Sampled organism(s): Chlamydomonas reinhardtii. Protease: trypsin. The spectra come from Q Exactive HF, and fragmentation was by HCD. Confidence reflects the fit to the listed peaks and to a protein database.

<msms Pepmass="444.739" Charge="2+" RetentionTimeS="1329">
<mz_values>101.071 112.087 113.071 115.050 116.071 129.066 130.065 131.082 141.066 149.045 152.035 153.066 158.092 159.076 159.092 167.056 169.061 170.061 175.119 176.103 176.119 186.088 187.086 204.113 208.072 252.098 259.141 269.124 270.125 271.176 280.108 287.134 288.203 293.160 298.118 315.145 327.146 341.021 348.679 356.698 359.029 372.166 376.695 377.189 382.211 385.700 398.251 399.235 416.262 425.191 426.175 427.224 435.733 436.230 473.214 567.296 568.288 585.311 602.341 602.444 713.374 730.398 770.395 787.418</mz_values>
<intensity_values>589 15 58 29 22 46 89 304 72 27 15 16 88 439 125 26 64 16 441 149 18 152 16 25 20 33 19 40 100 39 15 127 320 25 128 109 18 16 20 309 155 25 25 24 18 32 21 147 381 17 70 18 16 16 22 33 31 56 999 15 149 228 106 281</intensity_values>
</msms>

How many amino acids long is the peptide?
The peptide has 7 residues.

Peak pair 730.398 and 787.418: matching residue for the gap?
The gap comes to 57.020. The residue that fits is glycine (G), residue mass 57.021.

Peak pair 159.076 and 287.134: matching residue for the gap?
Here the gap is 128.058, a match for glutamine (Q) with its residue mass of 128.059.

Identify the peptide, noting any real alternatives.
- TGQWQLR: 0.99

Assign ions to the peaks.
101.071 [imm. Q], 112.087 [imm. R-NH3], 131.082 [a2], 141.066 [b2-H2O], 158.092 [y1-NH3], 159.076 [b2], 159.092 [imm. W], 175.119 [y1], 186.088 [internal-GQ], 259.141 [a3], 269.124 [b3-H2O], 271.176 [y2-NH3], 287.134 [b3], 288.203 [y2], 293.160 [y4-NH3 2+], 315.145 [internal-QW], 372.166 [internal-GQW], 385.700 [y6-NH3 2+], 398.251 [y3-H2O], 399.235 [y3-NH3], 416.262 [y3], 435.733 [parent-H2O 2+], 473.214 [b4], 585.311 [y4-NH3], 602.341 [y4], 713.374 [y5-NH3], 730.398 [y5], 770.395 [y6-NH3], 787.418 [y6]

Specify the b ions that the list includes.
b2, b3 and b4.

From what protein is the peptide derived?
Uncharacterized protein (CHLRE_18g750047v5, A0A2K3CNK7), residues 526 to 532; number of other genes with the same peptide: 3.